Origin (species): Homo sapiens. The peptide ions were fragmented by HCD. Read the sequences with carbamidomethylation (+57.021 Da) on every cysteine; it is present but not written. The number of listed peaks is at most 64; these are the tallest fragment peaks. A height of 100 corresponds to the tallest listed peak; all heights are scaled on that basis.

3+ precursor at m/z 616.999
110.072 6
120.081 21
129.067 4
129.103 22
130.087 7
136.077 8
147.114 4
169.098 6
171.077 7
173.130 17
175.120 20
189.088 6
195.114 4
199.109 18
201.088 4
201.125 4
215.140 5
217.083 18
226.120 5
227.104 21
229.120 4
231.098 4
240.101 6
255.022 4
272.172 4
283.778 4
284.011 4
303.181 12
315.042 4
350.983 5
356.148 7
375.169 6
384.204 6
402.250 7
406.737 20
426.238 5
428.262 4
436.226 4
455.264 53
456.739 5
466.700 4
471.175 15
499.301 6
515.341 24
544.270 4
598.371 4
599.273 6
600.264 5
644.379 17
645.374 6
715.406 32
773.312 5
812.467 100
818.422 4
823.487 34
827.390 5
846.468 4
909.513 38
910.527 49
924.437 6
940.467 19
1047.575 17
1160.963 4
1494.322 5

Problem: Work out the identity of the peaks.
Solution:
169.098  int(PA)
175.120  y1
195.114  int(PP)
199.109  a2
201.088  int(AE)
201.125  int(VE-CO)
227.104  b2
229.120  int(VE)
303.181  y2
356.148  b3
402.250  y3
406.737  y7++
455.264  y8++
471.175  b4
515.341  y4
599.273  b5
644.379  y5
715.406  y6
812.467  y7
827.390  b7
909.513  y8
940.467  b8

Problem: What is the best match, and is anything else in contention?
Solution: PEEDKVELPPAELVQR, confident, 99%

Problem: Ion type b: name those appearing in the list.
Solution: b2, b3, b4, b5, b7 and b8.

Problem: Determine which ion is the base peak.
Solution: m/z 812.467 is assigned as y7, that is, the last 7 residues (PAELVQR), charge 1+.